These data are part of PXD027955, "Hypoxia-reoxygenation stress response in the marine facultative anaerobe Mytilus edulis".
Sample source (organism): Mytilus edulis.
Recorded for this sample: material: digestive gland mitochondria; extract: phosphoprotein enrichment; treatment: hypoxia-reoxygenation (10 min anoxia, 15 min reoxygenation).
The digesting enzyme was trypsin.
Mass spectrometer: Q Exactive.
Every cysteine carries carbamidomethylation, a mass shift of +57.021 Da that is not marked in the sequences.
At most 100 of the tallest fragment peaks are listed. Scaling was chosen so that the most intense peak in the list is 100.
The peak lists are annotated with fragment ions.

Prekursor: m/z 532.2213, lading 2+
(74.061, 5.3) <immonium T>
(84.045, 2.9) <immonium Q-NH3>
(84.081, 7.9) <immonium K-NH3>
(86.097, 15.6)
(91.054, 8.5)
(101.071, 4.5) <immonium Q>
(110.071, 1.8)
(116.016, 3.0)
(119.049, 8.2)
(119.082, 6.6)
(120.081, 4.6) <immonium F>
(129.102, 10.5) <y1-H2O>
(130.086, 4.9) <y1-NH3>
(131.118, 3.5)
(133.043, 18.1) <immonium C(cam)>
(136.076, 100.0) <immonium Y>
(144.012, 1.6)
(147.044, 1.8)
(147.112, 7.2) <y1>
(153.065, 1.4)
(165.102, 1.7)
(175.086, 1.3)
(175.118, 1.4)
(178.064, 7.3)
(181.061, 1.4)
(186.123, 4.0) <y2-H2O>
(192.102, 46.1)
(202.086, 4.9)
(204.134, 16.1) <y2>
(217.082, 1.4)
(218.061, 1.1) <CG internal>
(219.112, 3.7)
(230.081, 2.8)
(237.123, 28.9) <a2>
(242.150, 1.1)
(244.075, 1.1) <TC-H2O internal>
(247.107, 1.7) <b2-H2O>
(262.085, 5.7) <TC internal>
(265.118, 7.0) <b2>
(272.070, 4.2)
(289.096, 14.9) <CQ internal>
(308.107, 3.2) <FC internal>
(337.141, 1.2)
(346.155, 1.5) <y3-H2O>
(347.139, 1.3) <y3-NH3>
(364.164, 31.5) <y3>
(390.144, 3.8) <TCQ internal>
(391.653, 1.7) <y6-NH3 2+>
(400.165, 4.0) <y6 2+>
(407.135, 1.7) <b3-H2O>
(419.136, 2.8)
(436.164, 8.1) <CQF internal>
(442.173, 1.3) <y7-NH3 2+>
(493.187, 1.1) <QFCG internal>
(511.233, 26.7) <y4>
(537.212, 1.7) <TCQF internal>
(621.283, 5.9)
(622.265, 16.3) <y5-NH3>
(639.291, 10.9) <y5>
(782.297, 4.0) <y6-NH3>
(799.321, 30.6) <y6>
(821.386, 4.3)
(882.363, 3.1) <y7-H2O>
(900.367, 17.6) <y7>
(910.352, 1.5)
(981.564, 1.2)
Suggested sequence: YTCQFCGK (0.99)
Monoisotopic mass: 1062.4263 Da | Mass error: +1.7 ppm | Explained intensity: 74% | Bond coverage: 7 of 7 | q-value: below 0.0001 | Protein match: RP-L37Ae (MEDL_45398, A0A8S3TN05) | Organism: Mytilus edulis | Order taken from the database: none